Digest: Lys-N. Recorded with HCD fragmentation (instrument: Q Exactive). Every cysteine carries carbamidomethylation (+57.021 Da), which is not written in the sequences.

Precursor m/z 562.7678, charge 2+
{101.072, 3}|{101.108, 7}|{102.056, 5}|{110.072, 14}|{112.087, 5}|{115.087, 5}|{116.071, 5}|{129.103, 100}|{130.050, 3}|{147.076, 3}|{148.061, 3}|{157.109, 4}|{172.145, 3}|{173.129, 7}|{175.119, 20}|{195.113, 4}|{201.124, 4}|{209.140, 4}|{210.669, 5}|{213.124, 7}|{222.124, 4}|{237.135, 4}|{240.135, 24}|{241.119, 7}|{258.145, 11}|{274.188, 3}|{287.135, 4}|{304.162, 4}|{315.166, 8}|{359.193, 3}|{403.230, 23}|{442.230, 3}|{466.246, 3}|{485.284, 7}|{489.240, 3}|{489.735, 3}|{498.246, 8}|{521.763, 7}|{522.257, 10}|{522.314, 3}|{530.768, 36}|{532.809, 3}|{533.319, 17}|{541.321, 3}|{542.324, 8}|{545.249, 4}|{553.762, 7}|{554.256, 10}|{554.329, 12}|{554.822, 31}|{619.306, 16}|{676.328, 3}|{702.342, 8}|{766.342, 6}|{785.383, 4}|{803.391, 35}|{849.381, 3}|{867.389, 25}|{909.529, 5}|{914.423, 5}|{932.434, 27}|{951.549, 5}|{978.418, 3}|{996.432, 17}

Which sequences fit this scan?
1. KETM[Oxidation]SEVRE (0.99)

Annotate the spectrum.
| m/z | ion |
|---|---|
| 530.768 | precursor-CH4SO 2+ |
| 803.391 | y7-CH4SO |
| 932.434 | y8-CH4SO |
| 867.389 | y7 |
| 240.135 | b2-H2O |
| 403.230 | y3 |
| 996.432 | y8 |
| 619.306 | y5 |
| 258.145 | b2 |
| 554.256 | precursor-NH3 2+ |
| 702.342 | y6-CH4SO |
| 241.119 | b2-NH3 |
| 101.108 | a1 |
| 553.762 | precursor-H2O 2+ |
| 766.342 | y6 |
| 102.056 | immonium E |
| 112.087 | immonium R-NH3 |
| 287.135 | y2-NH3 |
| 304.162 | y2 |
| 978.418 | y8-H2O |
| 442.230 | b4-CH4SO |
| 130.050 | y1-H2O |
| 148.061 | y1 |
| 359.193 | b3 |
| 489.240 | b8 2+ |
| 849.381 | y7-H2O |

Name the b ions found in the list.
b2, b3 and b8.

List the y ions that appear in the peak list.
y1, y2, y3, y5, y6, y7 and y8.

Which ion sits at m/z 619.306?
The signal at m/z 619.306 is annotated y5: the last 5 residues (SEVRE), charge 1+.